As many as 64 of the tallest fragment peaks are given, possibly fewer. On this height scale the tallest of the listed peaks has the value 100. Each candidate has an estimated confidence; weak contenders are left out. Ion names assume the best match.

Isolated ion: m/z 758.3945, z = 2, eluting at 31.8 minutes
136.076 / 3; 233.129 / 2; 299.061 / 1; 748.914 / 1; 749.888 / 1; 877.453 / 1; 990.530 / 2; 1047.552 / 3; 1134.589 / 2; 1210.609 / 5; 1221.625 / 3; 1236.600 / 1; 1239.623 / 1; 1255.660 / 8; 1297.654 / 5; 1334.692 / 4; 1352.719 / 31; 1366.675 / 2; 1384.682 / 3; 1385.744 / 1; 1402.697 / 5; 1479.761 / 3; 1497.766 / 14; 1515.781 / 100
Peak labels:
136.076  immonium Y
233.129  a2
749.888  precursor-NH3 2+
877.453  b8
990.530  b9
1047.552  b10
1210.609  b11
1255.660  y12
1297.654  b12
1334.692  y13-H2O
1352.719  y13
1366.675  b13-H2O
1384.682  b13
1515.781  precursor
Candidates, best first:
#1 YPGSSTRKLGYSSL (prob. 99%)
Modified residues: none
Elemental formula: C67H106N18O22
Calculated monoisotopic mass: 1514.7729 Da
Organism: Homo sapiens
Precursor neutral mass: 1514.774 Da

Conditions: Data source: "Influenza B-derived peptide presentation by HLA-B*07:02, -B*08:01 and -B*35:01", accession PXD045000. The sample was taken from Homo sapiens. Note that the peptides were measured with no protease digestion. The experiment used Q Exactive as its mass spectrometer.